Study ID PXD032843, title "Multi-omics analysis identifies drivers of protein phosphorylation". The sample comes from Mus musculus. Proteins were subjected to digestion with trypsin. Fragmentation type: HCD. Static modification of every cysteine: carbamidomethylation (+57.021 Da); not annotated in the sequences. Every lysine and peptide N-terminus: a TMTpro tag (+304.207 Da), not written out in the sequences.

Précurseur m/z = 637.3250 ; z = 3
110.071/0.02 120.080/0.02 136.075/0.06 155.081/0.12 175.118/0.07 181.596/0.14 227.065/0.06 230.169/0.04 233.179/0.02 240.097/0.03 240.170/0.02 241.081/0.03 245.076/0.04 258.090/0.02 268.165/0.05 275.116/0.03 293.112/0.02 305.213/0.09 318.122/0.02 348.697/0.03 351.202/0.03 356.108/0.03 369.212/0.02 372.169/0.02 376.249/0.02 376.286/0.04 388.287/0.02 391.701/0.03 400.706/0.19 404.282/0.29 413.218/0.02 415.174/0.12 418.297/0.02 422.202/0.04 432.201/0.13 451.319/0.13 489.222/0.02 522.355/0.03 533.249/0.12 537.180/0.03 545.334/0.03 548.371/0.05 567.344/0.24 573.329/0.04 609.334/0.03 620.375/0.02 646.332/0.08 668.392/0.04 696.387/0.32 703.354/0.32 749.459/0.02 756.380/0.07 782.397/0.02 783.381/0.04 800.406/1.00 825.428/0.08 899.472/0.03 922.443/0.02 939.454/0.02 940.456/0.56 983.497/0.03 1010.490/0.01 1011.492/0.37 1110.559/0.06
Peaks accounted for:
175.118 → y1 +R
432.201 → y3 +PC
533.249 → y4 +T
646.332 → y5 +L
703.354 → y6 +G
800.406 → y7 +P
400.706 → y7^2
899.472 → y8 +V
404.282 → b1 +V
567.344 → b2 +Y
696.387 → b3 +E
825.428 → b4 +E
940.456 → b5 +D
1011.492 → b6 +A
1110.559 → b7 +V
318.122 → y2-NH3
415.174 → y3-NH3
782.397 → y7-H2O
783.381 → y7-NH3
391.701 → y7-H2O^2
922.443 → b5-H2O
376.286 → a1
668.392 → a3
983.497 → a6
155.081 → internal PG
227.065 → internal ED-H2O
245.076 → internal ED
258.090 → internal PC
268.165 → internal AVP
293.112 → internal YE
369.212 → internal PGLT
537.180 → internal YEED
136.075 → Imm-Y
305.213 → whole tag
Candidate peptides: {"VYEEDAVPGLTPCR": 0.99}
Mods: only the fixed ones
Error: -2.3 ppm
Bond coverage: 12 of 13
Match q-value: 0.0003
From protein: Cytochrome b-c1 complex subunit 1, mitochondrial (Uqcrc1, Q9CZ13)
Residues: 256-269
Species: Mus musculus
Observed mass: 1908.953 Da